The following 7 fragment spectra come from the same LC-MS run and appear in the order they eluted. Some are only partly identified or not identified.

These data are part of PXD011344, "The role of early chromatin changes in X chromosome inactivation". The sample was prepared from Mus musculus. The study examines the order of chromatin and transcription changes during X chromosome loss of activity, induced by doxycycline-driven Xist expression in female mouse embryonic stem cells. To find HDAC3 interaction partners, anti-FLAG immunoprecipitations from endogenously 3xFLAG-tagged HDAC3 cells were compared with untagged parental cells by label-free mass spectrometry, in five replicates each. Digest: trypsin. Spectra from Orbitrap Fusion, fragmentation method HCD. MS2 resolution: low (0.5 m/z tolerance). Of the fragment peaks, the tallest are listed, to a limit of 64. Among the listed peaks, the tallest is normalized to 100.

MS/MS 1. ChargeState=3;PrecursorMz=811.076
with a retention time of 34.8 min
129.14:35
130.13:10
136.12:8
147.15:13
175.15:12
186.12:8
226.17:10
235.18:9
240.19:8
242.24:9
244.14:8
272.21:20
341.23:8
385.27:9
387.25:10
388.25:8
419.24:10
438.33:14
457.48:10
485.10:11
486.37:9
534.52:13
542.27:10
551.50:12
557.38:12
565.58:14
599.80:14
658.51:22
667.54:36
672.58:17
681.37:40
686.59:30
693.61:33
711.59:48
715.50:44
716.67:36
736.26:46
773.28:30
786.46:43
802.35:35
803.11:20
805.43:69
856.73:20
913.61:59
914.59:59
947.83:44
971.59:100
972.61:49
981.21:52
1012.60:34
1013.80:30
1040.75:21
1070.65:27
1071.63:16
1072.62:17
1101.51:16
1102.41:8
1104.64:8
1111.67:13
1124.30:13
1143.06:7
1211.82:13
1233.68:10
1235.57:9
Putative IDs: {"DFRKN[Deamidated]GNGGPGPYVGQAGTATLPR": "50%", "DFRKNGN[Deamidated]GGPGPYVGQAGTATLPR": "40%"}
Annotation (best match): imm(Y) at 136.12 | y1+ at 175.15 | a2+ at 235.18 | y2+ at 272.21 | y3+ at 385.27 | b3+ at 419.24 | y4+ at 486.37 | b11++ at 551.50 | y5+ at 557.38 | b12++ at 599.80 | y6+ at 658.51 | b13-H2O++ at 672.58 | b13++ at 681.37 | y7+ at 715.50 | y8+ at 786.46 | precursor-H2O+++ at 805.43 | y9+ at 914.59 | y10+ at 971.59 | y10+ 13C at 972.61 | y11+ at 1070.65 | y11+ 13C at 1071.63 | b11+ at 1101.51 | b11+ 13C at 1102.41 | y12+ at 1233.68

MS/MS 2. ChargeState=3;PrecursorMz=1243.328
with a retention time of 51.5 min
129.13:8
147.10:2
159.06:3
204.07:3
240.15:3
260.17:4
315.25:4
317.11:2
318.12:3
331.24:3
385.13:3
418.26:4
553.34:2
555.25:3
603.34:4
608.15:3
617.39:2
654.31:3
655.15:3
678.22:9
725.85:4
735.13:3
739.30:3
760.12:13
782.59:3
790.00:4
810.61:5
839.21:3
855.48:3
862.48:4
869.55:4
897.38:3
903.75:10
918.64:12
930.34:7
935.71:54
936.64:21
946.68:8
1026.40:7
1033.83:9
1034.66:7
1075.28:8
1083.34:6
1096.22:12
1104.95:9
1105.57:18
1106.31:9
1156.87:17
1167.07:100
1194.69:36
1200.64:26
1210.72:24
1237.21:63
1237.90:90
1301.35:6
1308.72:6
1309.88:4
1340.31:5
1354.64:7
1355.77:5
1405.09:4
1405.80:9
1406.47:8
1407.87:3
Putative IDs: {"KTPEVVQSTRPIIEGSISQGTPIKFDNNSGQSAIK via the M+1 peak": "80%"}
Annotation: y1-H2O+ at 129.13 | y1+ at 147.10 | y2+ at 260.17 | y3+ at 331.24 | y4+ at 418.26 | b5+ at 555.25 | y6+ at 603.34 | b6+ at 654.31 | y14++ or y22+++ at 760.12 | b7+ at 782.59 | b14++ at 790.00 | y15++ at 810.61 | b8+ at 869.55 | b17++ or y9+ at 918.64 | y18++ at 946.68 | y21++ at 1075.28 | b21-H2O++ at 1096.22 | b21++ at 1105.57 | b33+++ at 1156.87 | y33+++ at 1167.07 | b34+++ at 1194.69 | y34+++ at 1200.64 | precursor-H2O+++ at 1237.21 | y25++ at 1301.35 | y12+ at 1308.72 | y12+ 13C at 1309.88

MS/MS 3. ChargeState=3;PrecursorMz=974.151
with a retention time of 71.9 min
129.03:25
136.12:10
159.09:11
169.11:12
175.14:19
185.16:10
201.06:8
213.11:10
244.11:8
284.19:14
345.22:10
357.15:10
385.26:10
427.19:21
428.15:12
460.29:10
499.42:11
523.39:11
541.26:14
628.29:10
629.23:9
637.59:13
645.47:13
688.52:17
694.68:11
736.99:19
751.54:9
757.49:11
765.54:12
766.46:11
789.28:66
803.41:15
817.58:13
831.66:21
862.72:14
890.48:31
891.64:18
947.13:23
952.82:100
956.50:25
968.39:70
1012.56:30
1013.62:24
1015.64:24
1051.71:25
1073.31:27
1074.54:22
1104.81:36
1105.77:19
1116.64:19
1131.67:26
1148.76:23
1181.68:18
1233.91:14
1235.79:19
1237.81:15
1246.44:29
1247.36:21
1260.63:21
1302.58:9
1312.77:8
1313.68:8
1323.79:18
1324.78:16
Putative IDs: {"KGISLNM[Oxidation]EQWSQ[Deamidated]LKEQISDIDDAVR": "45%", "KGISLNM[Oxidation]EQ[Deamidated]WSQLKEQISDIDDAVR": "15%", "KGISLNM[Oxidation]EQWSQLKEQISDIDDAVR via the M+1 peak": "15%", "KGISLN[Deamidated]M[Oxidation]EQWSQLKEQISDIDDAVR": "15%"}
Annotation (best match): imm(W) at 159.09 | b2-NH3+ at 169.11 | y1+ at 175.14 | y3+ at 345.22 | y4+ at 460.29 | b5+ at 499.42 | y6+ at 688.52 | y13++ at 751.54 | y7+ at 803.41 | y8+ at 890.48 | y8+ 13C at 891.64 | y16++ at 952.82 | precursor-H2O+++ at 968.39 | y10+ at 1131.67 | y11+ at 1260.63

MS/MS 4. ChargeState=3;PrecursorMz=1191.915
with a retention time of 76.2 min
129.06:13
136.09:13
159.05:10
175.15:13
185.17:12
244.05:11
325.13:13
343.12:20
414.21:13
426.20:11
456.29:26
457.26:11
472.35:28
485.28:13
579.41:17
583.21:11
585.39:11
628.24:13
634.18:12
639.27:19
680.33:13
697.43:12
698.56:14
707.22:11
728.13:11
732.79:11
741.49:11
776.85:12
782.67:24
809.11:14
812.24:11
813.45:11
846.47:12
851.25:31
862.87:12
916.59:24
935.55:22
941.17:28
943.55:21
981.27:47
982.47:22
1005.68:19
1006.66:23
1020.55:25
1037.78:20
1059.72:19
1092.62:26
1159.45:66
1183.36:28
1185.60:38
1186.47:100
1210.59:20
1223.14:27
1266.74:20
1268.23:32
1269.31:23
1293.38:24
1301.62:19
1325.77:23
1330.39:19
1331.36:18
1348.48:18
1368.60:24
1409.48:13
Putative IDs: {"ALDTTRHELPMQAVHMEGSGQ[Deamidated]ELLDDLEPALR": "80%", "ALDTTRHELPMQ[Deamidated]AVHMEGSGQELLDDLEPALR": "5%"}
Annotation (best match): y1+ at 175.15 | b2+ at 185.17 | y4+ at 456.29 | y5+ at 585.39 | y6-H2O+ at 680.33 | b12++ at 697.43 | y6+ at 698.56 | b13++ at 732.79 | b14++ at 782.67 | y7+ at 813.45 | b15++ at 851.25 | b16++ at 916.59 | b17++ at 981.27 | b9-NH3+ at 1020.55 | b22++ at 1210.59 | y24++ at 1325.77

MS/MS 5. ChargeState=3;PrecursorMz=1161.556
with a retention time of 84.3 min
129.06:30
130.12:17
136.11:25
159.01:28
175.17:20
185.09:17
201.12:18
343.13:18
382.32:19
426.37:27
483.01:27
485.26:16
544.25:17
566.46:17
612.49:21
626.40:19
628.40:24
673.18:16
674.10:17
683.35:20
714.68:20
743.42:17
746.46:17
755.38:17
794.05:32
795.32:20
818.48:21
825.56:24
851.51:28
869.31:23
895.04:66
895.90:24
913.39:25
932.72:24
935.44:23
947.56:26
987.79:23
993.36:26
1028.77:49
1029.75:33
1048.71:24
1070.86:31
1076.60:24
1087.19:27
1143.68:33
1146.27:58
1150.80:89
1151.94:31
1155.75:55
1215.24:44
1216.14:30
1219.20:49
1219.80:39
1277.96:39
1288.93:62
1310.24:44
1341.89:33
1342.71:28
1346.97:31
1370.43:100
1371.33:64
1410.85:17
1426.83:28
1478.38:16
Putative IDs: {"SPGTWTIYFEGADYESHLMRENAELAQPLR via the M+1 peak": "90%"}
Intensity explained: 29%
Order not fixed by the main ion series: S1-P2, G3-T4, W5-T6, G11-D13, E15-L18, M19-L29
Annotation: imm(Y) at 136.11 | imm(W) at 159.01 | y1+ at 175.17 | b2+ at 185.09 | b4+ at 343.13 | y5-H2O+ at 566.46 | y12++ at 714.68 | b7+ at 743.42 | y16++ at 947.56 | y17++ at 1028.77 | y20++ at 1150.80 | y21++ at 1215.24 | y22++ at 1288.93 | y23++ at 1370.43 | y24++ at 1426.83

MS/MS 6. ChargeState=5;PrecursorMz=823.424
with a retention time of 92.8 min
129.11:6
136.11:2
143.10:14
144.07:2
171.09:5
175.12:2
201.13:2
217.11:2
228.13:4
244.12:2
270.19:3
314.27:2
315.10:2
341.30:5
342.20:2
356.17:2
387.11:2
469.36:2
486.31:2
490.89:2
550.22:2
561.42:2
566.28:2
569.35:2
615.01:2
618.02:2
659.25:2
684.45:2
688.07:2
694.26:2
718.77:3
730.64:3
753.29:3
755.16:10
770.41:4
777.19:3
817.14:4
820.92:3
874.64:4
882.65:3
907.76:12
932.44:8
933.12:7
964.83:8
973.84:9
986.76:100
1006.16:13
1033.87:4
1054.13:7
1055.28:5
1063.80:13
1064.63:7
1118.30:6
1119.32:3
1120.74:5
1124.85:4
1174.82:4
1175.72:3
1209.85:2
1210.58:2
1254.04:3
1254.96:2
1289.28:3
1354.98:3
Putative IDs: {"AVSEVVRPASTPPIMASAIKDEDDEERIIAELEVFER via the M+1 peak": "99%"}
Intensity explained: 23%
Order not fixed by the main ion series: A1-V2, S3-T11, P13-I14, A16-I19, D21-D24, R27-E33, V34-E36
Annotation: a2+ at 143.10 | b2+ at 171.09 | y1+ at 175.12 | y4+ at 550.22 | y11++ at 688.07 | y13++ at 817.14 | b26-H2O+++ or b26-NH3+++ at 907.76 | y25+++ at 973.84 | y26+++ at 1006.16 | y17++ at 1054.13 | y18++ at 1118.30 | y22++ at 1289.28 | y23++ at 1354.98

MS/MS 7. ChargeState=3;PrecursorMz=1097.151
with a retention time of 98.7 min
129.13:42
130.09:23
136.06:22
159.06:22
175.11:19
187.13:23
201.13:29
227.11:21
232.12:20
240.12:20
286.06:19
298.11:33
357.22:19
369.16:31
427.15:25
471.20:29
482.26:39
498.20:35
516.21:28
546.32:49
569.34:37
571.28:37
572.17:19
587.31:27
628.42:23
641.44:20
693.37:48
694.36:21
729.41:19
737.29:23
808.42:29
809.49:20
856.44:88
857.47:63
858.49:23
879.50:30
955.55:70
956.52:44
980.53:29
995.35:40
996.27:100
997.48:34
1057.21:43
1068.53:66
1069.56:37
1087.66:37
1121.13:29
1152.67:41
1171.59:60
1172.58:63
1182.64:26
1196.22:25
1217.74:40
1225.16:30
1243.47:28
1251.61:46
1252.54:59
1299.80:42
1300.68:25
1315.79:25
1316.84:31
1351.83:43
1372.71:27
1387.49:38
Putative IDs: {"EGEEAAAEAEEKQPEEDFQCIVYFWQGR via the M+1 peak": "75%", "EGEEAAAEAEEKQPEEDFQ[Deamidated]CIVYFWQGR": "10%"}
Annotation (best match): imm(Y) at 136.06 | y1+ at 175.11 | b2+ at 187.13 | y2+ at 232.12 | b3-H2O+ at 298.11 | b4-H2O+ at 427.15 | b5-H2O+ at 498.20 | b5+ at 516.21 | y4+ at 546.32 | b6+ at 587.31 | y5+ at 693.37 | y5+ 13C at 694.36 | y6+ at 856.44 | y7+ at 955.55 | y7+ 13C at 956.52 | b18++ at 995.35 | y8+ at 1068.53 | y8+ 13C at 1069.56 | y9+ at 1171.59 | y20++ at 1251.61 | y10+ at 1299.80 | y10+ 13C at 1300.68 | y22++ at 1351.83 | b13+ at 1372.71 | y23++ at 1387.49